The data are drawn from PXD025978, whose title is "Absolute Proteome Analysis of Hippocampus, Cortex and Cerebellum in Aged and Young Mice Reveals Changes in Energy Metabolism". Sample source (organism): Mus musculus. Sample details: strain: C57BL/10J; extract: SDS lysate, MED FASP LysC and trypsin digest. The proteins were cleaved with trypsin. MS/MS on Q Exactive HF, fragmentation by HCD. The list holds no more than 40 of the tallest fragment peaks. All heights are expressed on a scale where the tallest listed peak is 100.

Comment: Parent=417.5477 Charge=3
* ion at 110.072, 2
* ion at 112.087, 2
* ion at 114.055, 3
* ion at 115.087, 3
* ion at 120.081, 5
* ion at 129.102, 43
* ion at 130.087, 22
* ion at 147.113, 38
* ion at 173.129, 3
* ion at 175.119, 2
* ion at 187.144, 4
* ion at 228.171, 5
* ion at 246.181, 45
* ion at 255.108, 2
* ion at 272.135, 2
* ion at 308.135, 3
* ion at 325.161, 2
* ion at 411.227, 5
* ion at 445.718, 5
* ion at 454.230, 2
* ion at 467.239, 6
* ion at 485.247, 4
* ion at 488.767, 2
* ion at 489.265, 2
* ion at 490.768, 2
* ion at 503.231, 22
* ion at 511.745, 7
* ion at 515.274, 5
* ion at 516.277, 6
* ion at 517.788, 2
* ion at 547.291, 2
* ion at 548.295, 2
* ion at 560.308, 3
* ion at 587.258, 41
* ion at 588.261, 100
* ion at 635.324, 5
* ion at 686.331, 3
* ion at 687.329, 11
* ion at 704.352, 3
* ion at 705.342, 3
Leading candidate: DRFQ[-17.0265]GRFDVK 70%
Fragment assignments: 147.113: y1+ | 246.181: y2+ | 272.135: b2+ | 587.258: b5+ | 445.718: b7++ | 503.231: b8++ | 129.102: y1-H2O+ | 130.087: y1-NH3+ | 228.171: y2-H2O+ | 255.108: b2-NH3+ | 325.161: int. Q[-17.0265]GR | 112.087: Imm-R-NH3 | 120.081: Imm-F